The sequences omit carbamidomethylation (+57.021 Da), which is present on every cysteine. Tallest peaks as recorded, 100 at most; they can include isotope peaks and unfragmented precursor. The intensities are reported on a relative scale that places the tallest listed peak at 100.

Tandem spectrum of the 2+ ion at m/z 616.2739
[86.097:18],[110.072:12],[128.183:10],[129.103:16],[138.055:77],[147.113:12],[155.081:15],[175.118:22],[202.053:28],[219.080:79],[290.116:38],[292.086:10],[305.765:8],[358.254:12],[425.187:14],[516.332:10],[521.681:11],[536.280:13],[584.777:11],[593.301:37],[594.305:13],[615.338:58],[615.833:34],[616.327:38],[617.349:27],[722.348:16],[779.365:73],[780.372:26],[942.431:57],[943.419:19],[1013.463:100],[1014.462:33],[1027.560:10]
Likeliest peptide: AM(ox)AYGEGPTYR
Posterior probability: 99%
Chemical formula: C53H78N14O18S
Theoretical neutral mass: 1230.5339 Da
Intensity explained: 55%
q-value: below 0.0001
Precursor neutral mass: 1230.533 Da
Fragment ions:
1013.46 → y(9)
219.08 → b(2)
779.37 → y(7)
942.43 → y(8)
290.12 → b(3)
593.30 → y(5)
1014.46 → y(9) isotope
780.37 → y(7) isotope
175.12 → y(1)
722.35 → y(6)
155.08 → b(2)-CH4SO
594.31 → y(5) isotope
536.28 → y(4)

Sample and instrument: Source organism: Bacillus atrophaeus ATCC 9372. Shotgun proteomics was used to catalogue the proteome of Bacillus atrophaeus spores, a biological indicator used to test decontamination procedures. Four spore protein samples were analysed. Conditions of this sample: strain: ATCC 9372; material: spores; extract: SDS-PAGE single band, trypsin digest. Proteins were digested with trypsin. The mass spectrometer was Q Exactive HF.